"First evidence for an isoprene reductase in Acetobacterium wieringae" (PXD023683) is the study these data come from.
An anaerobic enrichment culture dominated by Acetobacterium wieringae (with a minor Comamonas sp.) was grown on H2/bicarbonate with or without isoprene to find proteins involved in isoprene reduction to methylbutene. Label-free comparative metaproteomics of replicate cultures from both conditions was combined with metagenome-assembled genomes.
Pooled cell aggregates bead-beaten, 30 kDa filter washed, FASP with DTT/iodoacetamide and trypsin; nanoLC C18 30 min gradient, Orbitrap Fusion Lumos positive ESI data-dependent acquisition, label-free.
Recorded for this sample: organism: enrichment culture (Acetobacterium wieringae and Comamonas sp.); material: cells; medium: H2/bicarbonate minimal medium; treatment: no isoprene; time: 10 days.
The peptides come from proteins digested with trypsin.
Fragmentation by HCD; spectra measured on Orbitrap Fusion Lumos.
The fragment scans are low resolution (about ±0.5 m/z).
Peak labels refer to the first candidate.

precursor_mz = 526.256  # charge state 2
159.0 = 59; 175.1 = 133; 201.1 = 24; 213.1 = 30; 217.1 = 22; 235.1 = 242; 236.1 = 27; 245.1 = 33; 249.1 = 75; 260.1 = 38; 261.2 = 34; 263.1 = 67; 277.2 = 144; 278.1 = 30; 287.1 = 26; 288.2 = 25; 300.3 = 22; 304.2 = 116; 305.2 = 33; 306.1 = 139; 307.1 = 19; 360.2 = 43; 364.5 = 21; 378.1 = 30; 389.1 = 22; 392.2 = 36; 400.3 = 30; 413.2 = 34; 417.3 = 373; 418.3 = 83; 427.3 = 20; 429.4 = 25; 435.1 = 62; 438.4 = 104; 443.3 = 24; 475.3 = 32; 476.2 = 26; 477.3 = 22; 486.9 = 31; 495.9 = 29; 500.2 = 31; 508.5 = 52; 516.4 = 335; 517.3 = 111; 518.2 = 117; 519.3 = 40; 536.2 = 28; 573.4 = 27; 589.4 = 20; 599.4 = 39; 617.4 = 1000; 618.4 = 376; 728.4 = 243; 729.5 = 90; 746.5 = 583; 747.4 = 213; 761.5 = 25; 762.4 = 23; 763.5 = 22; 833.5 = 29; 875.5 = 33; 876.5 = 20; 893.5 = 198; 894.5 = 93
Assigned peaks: 159.0 b1, 175.1 y1, 287.1 y2-17, 304.2 y2, 306.1 b2, 400.3 y3-17, 417.3 y3, 418.3 y3 13C, 435.1 b3, 438.4 y7-18^2, 516.4 y4, 518.2 b4-18, 519.3 b4-18 13C, 536.2 b4, 599.4 y5-18, 617.4 y5, 618.4 y5 13C, 728.4 y6-18, 729.5 y6-18 13C, 746.5 y6, 747.4 y6 13C, 875.5 y7-18, 893.5 y7, 894.5 y7 13C
Ranking:
* [Carbamyl]-DFETVLER (good)
Molecular formula: C45H70N12O17; Share of listed intensity explained: 74%; Cleavages seen: 7 of 7; Neutral mass: 1050.497 Da